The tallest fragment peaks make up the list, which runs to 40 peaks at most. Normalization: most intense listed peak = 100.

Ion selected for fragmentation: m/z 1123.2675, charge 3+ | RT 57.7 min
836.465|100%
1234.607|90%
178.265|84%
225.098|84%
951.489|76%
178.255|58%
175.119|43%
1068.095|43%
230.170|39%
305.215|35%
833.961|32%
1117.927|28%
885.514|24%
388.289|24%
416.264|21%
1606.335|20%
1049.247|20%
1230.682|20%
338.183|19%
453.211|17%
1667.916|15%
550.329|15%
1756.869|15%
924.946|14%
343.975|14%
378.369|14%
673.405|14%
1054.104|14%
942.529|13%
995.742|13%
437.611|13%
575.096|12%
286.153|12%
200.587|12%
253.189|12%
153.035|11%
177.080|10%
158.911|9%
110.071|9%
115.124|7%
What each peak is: y7 (836.465) | y11 (1234.607) | b2 (225.098) | y8 (951.489) | y1 (175.119) | tag ion (305.215) | y12^2 (833.961) | b5 (885.514) | y3 (416.264) | b8 (1230.682) | b3 (338.183) | b4 (453.211) | b7^2 (550.329) | y6 (673.405) | y2-NH3 (286.153) | imm H (110.071)
Match: SHIDK[+304.2071]TLMLNEDK[+304.2071]PADDYSAVLQR
Confidence: confident
Molecular formula: C134[13C]14H241N35[15N]4O47S
Calculated mass: 3366.7739 Da
Mass error: +2.0 ppm
Cleavages seen: 13 of 23
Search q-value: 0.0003
Species: Mus musculus
Precursor neutral mass: 3366.781 Da
Residues the ladder does not order: S1-H2, T6-L7, L9-D12, P14-D16, S19-V21, L22-Q23

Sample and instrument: Taxon: Mus musculus. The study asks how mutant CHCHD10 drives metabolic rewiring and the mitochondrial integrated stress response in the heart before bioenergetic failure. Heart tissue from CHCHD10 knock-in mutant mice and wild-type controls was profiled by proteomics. Proteins were subjected to digestion with trypsin. Data were collected with HCD fragmentation on Orbitrap Fusion Lumos.